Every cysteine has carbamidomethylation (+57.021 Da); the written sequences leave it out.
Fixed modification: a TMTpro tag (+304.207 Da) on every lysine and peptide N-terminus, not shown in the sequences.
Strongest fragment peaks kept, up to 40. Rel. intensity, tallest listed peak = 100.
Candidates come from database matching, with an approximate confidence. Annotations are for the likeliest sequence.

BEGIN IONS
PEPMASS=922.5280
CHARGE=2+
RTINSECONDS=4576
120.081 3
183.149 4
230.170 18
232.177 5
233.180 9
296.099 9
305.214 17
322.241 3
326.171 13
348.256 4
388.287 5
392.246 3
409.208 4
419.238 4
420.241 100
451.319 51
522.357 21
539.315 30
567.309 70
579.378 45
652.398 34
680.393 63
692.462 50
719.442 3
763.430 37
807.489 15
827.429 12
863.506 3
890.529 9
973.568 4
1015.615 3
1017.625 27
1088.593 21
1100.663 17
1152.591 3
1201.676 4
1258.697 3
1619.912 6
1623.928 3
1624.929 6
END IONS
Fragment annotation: 451.319 = y1, 522.357 = y2, 579.378 = y3, 692.462 = y4, 807.489 = y5, 1017.625 = y7, 420.241 = b1, 567.309 = b2, 680.393 = b3, 827.429 = b4, 1152.591 = b7, 1100.663 = y8-64, 763.430 = b4-64, 973.568 = b6-64, 1088.593 = b7-64, 1201.676 = b8-64, 1258.697 = b9-64, 392.246 = a1, 539.315 = a2, 652.398 = a3, 890.529 = precursor-64^2+, 326.171 = int. PLD, 120.081 = imm F, 305.214 = whole tag
Possible identities:
1. DFIM[Oxidation]PLDLGAK [0.99]
Formula: C72[13C]14H140N14[15N]4O23S; Monoisotopic mass: 1843.0411 Da; Error: +0.2 ppm; Explained intensity: 88%; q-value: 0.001; Source protein: D-2-hydroxyglutarate dehydrogenase, mitochondrial (D2hgdh, P84850); Position in protein: 199-209; Organism: Rattus norvegicus; Neutral mass: 1843.041 Da

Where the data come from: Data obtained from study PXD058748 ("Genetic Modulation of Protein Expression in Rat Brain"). Derived from Rattus norvegicus. Conditions of this sample: material: whole brain. Proteolytic enzyme: trypsin. Mass spectrometer Orbitrap Fusion, fragmentation HCD.